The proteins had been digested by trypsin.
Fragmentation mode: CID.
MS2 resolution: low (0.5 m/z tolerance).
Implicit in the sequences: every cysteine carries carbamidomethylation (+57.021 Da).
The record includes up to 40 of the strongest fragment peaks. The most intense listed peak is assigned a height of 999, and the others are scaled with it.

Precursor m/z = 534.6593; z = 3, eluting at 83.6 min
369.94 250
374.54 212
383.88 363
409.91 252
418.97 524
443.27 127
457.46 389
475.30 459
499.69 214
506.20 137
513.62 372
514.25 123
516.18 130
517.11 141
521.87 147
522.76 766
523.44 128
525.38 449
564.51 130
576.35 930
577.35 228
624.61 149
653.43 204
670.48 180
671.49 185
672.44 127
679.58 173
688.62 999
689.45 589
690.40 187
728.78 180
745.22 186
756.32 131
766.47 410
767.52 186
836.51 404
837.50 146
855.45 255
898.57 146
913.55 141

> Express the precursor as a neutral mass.
Neutral mass = 3 × (m/z − 1.00728) = 1600.956 Da.

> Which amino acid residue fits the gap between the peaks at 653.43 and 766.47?
Spacing 113.04 -> leucine or isoleucine (L/I), residue mass 113.08.

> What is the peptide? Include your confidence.
1. IIKPGGSIFLTTINK (confident)

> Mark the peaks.
b8(2+) = 383.88 | y7(2+) = 418.97 | b9(2+) = 457.46 | y4 = 475.30 | b10(2+) = 513.62 | b11(2+) = 564.51 | y5 = 576.35 | y5 iso1 = 577.35 | y12(2+) = 624.61 | b7 = 653.43 | b13(2+) or y6-H2O = 671.49 | y13-H2O(2+) = 679.58 | y13(2+) = 688.62 | y6 = 689.45 | y6 iso1 = 690.40 | b14(2+) = 728.78 | y14(2+) = 745.22 | b8 = 766.47 | b8 iso1 = 767.52 | y7 = 836.51 | y7 iso1 = 837.50 | b9 = 913.55

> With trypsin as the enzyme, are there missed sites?
Count: 0.